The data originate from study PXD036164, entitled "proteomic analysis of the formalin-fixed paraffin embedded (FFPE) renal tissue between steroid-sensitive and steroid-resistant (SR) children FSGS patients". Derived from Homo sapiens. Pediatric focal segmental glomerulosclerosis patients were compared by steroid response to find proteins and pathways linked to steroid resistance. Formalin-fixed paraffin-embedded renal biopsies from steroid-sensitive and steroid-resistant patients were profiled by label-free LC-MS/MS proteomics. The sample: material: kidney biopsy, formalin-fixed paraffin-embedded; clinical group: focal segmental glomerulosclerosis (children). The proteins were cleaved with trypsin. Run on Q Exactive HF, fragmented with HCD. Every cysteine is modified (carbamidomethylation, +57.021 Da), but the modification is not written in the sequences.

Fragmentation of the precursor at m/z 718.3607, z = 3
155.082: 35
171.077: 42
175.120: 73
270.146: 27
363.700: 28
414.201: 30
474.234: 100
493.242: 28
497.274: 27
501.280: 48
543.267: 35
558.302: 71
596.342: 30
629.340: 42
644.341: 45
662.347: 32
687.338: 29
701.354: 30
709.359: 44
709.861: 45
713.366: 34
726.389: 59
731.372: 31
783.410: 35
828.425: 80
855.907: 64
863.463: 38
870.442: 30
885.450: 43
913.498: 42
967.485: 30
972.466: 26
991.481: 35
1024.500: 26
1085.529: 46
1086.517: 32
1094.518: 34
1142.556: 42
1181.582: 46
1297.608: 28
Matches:
1. GEP[Oxidation]GVVGAVGTAGP[Oxidation]SGPSGLP[Oxidation]GER, probability 30%
2. another sequence or form, probability 70%
Fragment ions: 175.12 y1 | 270.15 internal P[Oxidation]GV | 474.23 y4 | 497.27 internal P[Oxidation]GVVGA | 543.27 y11 2+ | 644.34 y6 | 713.37 y7-H2O | 731.37 y7 | 828.43 y8 | 885.45 y9 | 1085.53 y11 | 1142.56 y12 | 1181.58 b14 | 1297.61 y14-NH3